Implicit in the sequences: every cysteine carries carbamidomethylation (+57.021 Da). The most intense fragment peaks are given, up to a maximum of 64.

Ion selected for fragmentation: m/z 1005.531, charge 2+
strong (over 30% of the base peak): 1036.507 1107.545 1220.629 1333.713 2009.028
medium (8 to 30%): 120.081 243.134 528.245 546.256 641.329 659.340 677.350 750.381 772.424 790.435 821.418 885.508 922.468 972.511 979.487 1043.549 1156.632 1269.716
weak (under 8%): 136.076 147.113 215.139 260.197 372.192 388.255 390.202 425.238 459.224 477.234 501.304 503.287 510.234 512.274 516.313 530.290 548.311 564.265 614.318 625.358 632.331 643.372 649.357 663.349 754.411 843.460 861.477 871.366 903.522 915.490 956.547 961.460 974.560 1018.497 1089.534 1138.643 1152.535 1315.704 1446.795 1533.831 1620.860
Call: ELFSSILLAGGTASM[+15.9949]QQLK
Confidence: near certain
Alternatives: none
Modifications: oxidation on M15
Chemical formula: C88H148N22O29S
Calculated mass: 2009.0503 Da
Cleavages seen: 17 of 18
Order not fixed by the main ion series: E1-L2
Identified fragments:
| m/z | ion |
|---|---|
| 147.113 | y1 |
| 260.197 | y2 |
| 388.255 | y3 |
| 516.313 | y4 |
| 663.349 | y5 |
| 750.381 | y6 |
| 821.418 | y7 |
| 922.468 | y8 |
| 979.487 | y9 |
| 1036.507 | y10 |
| 1107.545 | y11 |
| 1220.629 | y12 |
| 1333.713 | y13 |
| 1446.795 | y14 |
| 1533.831 | y15 |
| 1620.860 | y16 |
| 243.134 | b2 |
| 390.202 | b3 |
| 477.234 | b4 |
| 564.265 | b5 |
| 677.350 | b6 |
| 790.435 | b7 |
| 903.522 | b8 |
| 974.560 | b9 |
| 915.490 | y9-CH4SO |
| 972.511 | y10-CH4SO |
| 1018.497 | y10-H2O |
| 1043.549 | y11-CH4SO |
| 1089.534 | y11-H2O |
| 1156.632 | y12-CH4SO |
| 1269.716 | y13-CH4SO |
| 1315.704 | y13-H2O |
| 372.192 | b3-H2O |
| 459.224 | b4-H2O |
| 546.256 | b5-H2O |
| 659.340 | b6-H2O |
| 772.424 | b7-H2O |
| 885.508 | b8-H2O |
| 956.547 | b9-H2O |
| 215.139 | a2 |
| 649.357 | a6 |
| 120.081 | imm(F) |

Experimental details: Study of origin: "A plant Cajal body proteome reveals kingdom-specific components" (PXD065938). The analysed material came from Nicotiana benthamiana. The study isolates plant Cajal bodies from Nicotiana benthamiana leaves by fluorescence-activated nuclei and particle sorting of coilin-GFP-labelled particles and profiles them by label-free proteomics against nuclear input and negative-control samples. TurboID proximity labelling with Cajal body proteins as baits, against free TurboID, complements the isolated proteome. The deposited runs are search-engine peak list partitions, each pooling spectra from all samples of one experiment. Sample details: material: leaf nuclear fractions and isolated Cajal bodies; extract: fluorescence-activated sorted nuclei and particles, crosslink reversed; method: label-free, Orbitrap Exploris 480, top20 HCD; pooled peak list. Peptides were produced with trypsin as the protease. These are deconvoluted peaks, so an ion of higher charge, the precursor included, can appear at its 1+ m/z.